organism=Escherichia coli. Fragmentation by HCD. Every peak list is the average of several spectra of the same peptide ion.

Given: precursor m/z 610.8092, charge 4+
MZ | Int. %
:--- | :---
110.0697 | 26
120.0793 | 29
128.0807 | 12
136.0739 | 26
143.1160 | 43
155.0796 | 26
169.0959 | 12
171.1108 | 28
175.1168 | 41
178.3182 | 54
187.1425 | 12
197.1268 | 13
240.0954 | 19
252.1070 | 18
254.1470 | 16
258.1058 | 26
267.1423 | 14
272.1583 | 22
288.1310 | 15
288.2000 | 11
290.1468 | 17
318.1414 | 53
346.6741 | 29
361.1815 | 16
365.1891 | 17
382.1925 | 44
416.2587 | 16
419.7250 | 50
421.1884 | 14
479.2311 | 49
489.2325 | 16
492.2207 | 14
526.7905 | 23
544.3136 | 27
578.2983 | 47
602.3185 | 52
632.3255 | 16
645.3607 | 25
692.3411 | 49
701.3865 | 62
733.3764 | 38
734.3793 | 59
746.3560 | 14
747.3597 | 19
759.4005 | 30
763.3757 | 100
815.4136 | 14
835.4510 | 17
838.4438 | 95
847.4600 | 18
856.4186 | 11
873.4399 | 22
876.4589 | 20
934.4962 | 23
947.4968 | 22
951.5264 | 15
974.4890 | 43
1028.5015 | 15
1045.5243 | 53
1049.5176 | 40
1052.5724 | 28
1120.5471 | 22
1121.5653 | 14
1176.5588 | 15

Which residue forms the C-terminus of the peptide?
R = arginine.

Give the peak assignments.
m/z 175.1168: y1
m/z 288.2000: y2
m/z 416.2587: y3
m/z 544.3136: y4
m/z 645.3607: y5
m/z 759.4005: y6
m/z 873.4399: y7
m/z 974.4890: y8
m/z 1045.5243: y9
m/z 1176.5588: y10
m/z 747.3597: y13(2+)
m/z 252.1070: b2
m/z 365.1891: b3
m/z 479.2311: b4
m/z 578.2983: b5
m/z 692.3411: b6
m/z 346.6741: b6(2+)
m/z 763.3757: b7
m/z 382.1925: b7(2+)
m/z 876.4589: b8
m/z 947.4968: b9
m/z 856.4186: y7-17
m/z 1028.5015: y9-17
m/z 746.3560: b7-17
m/z 155.0796: int PG
m/z 169.0959: int AP
m/z 318.1414: int PGY
m/z 110.0697: imm. H
m/z 136.0739: imm. Y

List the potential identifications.
HNINVNAIAPGYMATNNTQQLR
Probability correct: 99%
Other possibilities: none close